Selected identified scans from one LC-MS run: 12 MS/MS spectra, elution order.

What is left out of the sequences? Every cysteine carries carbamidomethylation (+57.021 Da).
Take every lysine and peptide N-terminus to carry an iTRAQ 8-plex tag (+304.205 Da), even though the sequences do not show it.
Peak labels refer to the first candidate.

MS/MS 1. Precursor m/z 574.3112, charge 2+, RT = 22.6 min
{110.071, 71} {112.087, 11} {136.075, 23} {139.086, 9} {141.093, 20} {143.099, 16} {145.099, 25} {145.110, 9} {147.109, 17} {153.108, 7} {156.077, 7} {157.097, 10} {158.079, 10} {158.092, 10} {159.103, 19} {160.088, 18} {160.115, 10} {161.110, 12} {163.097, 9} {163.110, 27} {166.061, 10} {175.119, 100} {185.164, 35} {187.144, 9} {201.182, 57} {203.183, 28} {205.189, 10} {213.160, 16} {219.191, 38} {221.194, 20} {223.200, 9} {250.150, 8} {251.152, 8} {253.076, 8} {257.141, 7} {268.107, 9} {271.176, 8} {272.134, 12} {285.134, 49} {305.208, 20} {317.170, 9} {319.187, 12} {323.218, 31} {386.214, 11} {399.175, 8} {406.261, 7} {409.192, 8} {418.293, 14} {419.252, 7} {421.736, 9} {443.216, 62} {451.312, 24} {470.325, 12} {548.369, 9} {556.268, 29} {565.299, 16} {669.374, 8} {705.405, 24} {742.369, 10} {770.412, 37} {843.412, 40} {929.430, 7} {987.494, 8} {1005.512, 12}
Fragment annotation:
mz,ion
175.119,y1
110.071,Imm-H
443.216,y3
705.405,b4
565.299,p-18^2
112.087,Imm-R-17
742.369,y6
158.092,y1-17
421.736,b5^2
406.261,b1
Proposed peptide: TALDHMR
Probability: 0.85
Next best: something else [0.15]
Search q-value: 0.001

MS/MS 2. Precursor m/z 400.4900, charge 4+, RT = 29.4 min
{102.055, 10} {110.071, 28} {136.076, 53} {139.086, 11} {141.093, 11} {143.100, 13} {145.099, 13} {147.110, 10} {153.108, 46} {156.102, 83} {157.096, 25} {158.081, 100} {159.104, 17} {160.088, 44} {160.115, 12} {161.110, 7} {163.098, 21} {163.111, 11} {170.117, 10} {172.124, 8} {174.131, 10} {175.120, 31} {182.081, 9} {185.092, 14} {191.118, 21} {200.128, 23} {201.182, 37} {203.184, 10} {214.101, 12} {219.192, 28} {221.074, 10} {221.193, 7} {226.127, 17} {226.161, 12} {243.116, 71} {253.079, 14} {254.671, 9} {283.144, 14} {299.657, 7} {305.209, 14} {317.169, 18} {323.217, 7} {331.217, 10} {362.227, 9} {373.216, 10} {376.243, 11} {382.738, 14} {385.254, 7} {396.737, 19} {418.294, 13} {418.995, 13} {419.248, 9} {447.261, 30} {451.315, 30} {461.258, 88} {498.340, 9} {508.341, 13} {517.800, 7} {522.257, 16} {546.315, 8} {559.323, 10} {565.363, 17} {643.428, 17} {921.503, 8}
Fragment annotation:
mz,ion
461.258,b5^2
451.315,y1
396.737,b4^2
643.428,b3-18
565.363,y3
305.209,whole tag
508.341,y2
226.161,y1^2
102.055,Imm-E
331.217,b3^2
254.671,y2^2
921.503,b5
546.315,b7^2
517.800,b6^2
Proposed peptide: RVTMELGGK
Probability: 0.95
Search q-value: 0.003

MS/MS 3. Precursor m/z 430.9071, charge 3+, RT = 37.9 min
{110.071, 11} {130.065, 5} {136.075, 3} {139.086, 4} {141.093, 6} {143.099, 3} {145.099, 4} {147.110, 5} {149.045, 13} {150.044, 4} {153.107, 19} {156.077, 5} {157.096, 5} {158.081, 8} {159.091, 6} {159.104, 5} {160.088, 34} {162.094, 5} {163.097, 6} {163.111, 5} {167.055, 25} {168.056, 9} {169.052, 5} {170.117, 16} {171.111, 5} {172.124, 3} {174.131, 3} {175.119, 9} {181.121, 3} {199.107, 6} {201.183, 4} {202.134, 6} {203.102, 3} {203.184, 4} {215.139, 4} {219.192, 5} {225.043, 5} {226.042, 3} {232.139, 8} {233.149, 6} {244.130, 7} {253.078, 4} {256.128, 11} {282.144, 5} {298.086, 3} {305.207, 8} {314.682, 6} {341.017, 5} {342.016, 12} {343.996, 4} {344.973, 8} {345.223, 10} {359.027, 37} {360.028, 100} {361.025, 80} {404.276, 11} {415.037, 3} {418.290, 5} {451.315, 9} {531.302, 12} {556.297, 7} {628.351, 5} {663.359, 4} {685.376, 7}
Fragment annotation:
mz,ion
531.302,y4
404.276,b1
345.223,y3
175.119,y1
232.139,y2
685.376,y6
159.091,Imm-W
314.682,y5^2
628.351,y5
663.359,b4
Proposed peptide: VSDGPWLGR
Probability: 0.90
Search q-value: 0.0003

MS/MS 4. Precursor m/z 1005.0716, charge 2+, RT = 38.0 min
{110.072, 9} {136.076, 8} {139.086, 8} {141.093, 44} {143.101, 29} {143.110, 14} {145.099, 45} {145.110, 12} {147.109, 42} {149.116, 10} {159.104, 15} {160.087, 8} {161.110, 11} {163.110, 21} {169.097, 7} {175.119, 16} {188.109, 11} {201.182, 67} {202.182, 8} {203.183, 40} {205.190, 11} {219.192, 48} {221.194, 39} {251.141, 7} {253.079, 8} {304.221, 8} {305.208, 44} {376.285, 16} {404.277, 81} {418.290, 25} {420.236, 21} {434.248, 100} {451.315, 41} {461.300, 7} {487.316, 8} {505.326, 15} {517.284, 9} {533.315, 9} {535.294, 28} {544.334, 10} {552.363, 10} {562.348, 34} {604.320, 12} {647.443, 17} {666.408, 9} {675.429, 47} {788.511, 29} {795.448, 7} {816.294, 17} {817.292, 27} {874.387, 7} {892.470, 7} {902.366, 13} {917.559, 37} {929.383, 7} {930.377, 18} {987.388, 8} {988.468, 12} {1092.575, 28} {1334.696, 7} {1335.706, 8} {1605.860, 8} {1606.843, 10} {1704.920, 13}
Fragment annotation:
mz,ion
404.277,b1
675.429,b4
451.315,y1
917.559,b6
562.348,b3
788.511,b5
1092.575,y7
376.285,a1
505.326,b2
544.334,b3-18
552.363,y2
666.408,y3
1335.706,y9+i
1605.860,y12
487.316,b2-18
795.448,y4
1334.696,y9
Proposed peptide: VTGIIEPAEENTK
Probability: 0.99
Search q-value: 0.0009

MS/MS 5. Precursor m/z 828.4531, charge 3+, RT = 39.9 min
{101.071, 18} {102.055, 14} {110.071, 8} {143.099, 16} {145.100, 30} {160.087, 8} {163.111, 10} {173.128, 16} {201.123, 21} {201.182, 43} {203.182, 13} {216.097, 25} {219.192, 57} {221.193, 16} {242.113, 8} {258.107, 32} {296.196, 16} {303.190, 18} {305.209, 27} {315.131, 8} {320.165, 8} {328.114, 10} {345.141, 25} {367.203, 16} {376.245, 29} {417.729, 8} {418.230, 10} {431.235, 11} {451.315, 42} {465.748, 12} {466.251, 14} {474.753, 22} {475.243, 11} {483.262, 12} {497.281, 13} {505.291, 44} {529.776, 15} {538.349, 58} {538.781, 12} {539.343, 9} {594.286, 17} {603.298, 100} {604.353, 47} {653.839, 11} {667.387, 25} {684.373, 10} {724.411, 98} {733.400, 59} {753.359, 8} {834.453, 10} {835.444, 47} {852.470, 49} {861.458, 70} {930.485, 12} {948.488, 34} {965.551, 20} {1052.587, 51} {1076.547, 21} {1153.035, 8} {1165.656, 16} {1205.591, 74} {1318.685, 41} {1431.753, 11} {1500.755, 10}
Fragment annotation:
mz,ion
724.411,y4
1205.591,b8
861.458,b5
733.400,b4
538.349,y2
1052.587,y7
852.470,y5
604.353,b3
835.444,y5-17
505.291,b2
451.315,y1
1318.685,b9
948.488,b6
258.107,int(EQ)
376.245,b1
305.209,whole tag
216.097,int(QS)
345.141,int(EQS)
667.387,y3
201.123,int(IS)
1076.547,b7
965.551,y6
101.071,Imm-Q
173.128,int(IS-28)
1165.656,y8
102.055,Imm-E
930.485,b6-18
1431.753,b10
418.230,y5-17^2
834.453,y5-18
417.729,y5-18^2
Proposed peptide: AEVEQSQELISLQGESK
Probability: 0.99
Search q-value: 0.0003

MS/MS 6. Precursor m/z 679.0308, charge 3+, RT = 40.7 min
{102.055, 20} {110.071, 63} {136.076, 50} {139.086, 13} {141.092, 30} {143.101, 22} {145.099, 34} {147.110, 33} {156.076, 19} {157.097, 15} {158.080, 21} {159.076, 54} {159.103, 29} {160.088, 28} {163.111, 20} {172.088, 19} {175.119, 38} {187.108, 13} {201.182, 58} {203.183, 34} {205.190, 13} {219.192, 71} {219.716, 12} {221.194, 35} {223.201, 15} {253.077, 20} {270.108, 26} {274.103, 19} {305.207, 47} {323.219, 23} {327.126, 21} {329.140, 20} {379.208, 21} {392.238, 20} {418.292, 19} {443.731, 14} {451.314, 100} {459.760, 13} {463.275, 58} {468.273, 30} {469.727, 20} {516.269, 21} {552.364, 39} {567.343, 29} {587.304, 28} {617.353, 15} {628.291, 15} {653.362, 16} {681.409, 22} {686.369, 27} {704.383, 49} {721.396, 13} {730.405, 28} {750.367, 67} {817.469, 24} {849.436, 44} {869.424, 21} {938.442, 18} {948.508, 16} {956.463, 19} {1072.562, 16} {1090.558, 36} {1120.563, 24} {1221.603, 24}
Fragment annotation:
mz,ion
451.314,y1
552.364,y2
681.409,y3
869.424,b6
102.055,Imm-E
956.463,b7
938.442,b7-18
653.362,b4
Proposed peptide: GGSFTDSVDALETK
Probability: 0.90
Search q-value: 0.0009

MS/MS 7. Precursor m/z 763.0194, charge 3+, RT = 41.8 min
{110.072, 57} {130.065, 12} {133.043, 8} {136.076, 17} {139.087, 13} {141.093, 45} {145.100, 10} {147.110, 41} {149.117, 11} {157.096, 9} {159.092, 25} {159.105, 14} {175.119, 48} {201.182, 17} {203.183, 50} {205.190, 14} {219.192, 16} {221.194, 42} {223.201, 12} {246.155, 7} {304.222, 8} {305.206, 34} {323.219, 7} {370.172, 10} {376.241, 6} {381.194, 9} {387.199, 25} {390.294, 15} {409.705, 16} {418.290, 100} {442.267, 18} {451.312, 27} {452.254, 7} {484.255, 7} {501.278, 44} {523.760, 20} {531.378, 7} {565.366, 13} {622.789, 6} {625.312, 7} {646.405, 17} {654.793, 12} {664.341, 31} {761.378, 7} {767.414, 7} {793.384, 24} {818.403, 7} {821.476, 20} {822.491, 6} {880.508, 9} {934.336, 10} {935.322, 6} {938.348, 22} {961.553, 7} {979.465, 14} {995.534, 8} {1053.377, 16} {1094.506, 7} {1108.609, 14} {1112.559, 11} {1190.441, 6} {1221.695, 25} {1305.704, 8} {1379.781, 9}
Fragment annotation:
mz,ion
110.072,Imm-H
175.119,y1
501.278,y4
664.341,y5
387.199,y3-17
159.092,Imm-W
793.384,y6
523.760,b7^2
442.267,b1
136.076,Imm-Y
409.705,b5^2
979.465,y7
654.793,b9^2
381.194,b4^2
484.255,y4-17
761.378,b4
818.403,b5
1094.506,y8
Proposed peptide: HGFDGLDM[+15.9949]DWEYPTQR
Probability: 0.99
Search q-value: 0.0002

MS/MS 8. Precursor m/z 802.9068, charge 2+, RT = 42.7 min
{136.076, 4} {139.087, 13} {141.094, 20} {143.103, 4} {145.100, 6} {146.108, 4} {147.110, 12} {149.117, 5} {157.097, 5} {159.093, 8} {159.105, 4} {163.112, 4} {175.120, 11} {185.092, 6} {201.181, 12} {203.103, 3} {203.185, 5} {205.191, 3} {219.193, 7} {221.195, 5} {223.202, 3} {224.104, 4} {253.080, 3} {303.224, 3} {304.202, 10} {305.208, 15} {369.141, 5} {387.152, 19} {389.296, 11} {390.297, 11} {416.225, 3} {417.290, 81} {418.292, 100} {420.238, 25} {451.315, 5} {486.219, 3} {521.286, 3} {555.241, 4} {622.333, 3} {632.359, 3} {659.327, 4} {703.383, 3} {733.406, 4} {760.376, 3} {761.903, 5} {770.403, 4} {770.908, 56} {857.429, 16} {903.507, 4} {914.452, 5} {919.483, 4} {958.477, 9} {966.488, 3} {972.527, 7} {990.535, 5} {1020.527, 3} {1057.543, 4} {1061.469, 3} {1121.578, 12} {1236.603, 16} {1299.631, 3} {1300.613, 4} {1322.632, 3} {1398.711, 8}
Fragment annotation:
mz,ion
770.908,p-64^2
420.238,b1
1121.578,y10-64
175.120,y1
159.093,Imm-W
1020.527,y9-64
622.333,b3
521.286,b2
966.488,b6
Proposed peptide: DTTWTGLGFM[+15.9949]R
Probability: 0.90
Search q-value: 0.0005

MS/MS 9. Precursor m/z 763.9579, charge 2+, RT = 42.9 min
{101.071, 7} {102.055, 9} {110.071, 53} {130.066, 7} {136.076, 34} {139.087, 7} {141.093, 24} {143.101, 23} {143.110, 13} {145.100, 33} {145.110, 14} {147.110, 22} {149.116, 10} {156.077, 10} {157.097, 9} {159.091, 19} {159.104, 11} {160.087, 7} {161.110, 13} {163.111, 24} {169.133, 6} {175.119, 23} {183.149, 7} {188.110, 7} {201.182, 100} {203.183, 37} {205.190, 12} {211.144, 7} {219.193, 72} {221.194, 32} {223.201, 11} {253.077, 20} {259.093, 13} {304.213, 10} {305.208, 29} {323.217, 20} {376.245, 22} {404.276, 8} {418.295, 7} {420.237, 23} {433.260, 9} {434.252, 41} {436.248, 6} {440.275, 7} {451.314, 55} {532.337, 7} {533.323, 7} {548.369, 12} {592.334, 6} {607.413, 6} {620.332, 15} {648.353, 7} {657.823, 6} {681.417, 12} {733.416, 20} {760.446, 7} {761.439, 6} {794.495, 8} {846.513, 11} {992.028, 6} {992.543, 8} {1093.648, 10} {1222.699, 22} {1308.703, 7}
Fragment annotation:
mz,ion
451.314,y1
434.252,b1
733.416,b3
159.091,Imm-W
620.332,b2
681.417,y3
846.513,b4
1093.648,y6
102.055,Imm-E
794.495,y4
592.334,a2
Proposed peptide: EWLLTEK
Probability: 0.99
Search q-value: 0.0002

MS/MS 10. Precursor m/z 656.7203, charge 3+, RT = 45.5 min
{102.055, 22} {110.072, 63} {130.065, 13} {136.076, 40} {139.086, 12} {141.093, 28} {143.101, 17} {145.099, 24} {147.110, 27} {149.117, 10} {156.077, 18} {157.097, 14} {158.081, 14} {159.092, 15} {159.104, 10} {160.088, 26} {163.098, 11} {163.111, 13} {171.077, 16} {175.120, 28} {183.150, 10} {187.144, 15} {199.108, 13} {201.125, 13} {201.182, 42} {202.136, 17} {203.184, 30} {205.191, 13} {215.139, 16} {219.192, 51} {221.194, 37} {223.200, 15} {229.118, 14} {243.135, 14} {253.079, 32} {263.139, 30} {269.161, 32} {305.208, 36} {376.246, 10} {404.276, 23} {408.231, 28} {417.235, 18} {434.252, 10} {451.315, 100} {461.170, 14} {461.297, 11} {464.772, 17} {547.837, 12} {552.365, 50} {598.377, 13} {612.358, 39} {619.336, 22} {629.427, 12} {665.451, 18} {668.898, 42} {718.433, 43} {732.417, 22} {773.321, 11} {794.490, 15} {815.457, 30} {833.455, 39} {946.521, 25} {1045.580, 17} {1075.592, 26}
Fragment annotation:
mz,ion
451.315,y1
552.365,y2
833.455,b5
815.457,b5-18
1075.592,b7
619.336,b3
102.055,Imm-E
732.417,b4
665.451,y3
794.490,y4
Proposed peptide: GQELTIEVELTK
Probability: 0.99
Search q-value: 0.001

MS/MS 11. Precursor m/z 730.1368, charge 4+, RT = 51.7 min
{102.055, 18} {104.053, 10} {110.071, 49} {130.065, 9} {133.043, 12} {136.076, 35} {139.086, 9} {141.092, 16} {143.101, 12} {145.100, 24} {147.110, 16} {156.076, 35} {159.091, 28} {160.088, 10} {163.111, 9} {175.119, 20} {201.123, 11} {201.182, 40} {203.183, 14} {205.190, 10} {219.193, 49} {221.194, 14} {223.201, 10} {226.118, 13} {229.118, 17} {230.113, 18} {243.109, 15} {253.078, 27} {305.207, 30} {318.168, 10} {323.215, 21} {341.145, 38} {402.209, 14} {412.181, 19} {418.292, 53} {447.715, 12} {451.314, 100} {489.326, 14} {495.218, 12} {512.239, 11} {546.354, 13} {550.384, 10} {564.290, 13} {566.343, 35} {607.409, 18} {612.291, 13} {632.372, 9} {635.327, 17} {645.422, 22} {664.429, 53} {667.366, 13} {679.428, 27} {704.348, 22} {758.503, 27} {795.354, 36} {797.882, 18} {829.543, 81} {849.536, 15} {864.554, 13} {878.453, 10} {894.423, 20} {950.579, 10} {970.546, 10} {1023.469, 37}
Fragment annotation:
mz,ion
451.314,y1
664.429,y4
1023.469,b7
795.354,b5
894.423,b6
607.409,y3
102.055,Imm-E
635.327,b4
564.290,b3
864.554,y6
133.043,Imm-C(cam)
550.384,y2
104.053,Imm-M
Proposed peptide: SGDACVEVTGSNLIQSMSLGGVK
Probability: 0.90
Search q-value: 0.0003

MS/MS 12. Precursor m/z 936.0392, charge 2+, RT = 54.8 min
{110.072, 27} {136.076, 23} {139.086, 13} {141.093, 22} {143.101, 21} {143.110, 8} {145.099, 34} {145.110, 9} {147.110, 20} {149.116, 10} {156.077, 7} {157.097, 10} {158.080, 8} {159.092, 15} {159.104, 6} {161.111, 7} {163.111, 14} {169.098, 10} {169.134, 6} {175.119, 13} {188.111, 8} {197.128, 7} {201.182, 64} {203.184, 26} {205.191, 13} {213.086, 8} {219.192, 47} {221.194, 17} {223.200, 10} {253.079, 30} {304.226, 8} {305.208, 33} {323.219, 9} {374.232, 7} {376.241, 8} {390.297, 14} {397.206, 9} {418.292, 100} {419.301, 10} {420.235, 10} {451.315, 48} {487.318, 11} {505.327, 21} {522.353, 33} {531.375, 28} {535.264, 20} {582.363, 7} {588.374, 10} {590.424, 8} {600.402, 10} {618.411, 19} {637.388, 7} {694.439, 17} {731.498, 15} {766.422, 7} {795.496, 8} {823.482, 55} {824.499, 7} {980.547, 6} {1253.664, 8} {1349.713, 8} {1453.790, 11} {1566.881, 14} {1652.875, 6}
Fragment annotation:
mz,ion
418.292,b1
451.315,y1
522.353,y2
505.327,b2
618.411,b3
731.498,b4
390.297,a1
487.318,b2-18
1453.790,y10
600.402,b3-18
1349.713,b9
1253.664,y8
590.424,a3
766.422,y4
637.388,y3
980.547,y6
Proposed peptide: LSILCTIEDAK
Probability: 0.99
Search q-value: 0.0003

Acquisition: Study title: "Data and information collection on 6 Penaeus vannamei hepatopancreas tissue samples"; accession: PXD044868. Organism: Penaeus vannamei. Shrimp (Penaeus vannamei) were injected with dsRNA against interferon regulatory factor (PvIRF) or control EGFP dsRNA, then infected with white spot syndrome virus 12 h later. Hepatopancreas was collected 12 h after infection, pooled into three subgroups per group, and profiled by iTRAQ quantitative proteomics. Experimental condition: material: hepatopancreas; treatment: white spot syndrome virus infection; time: 12 h post infection. Proteins were cut into peptides with trypsin. For these measurements the instrument was Q Exactive HF.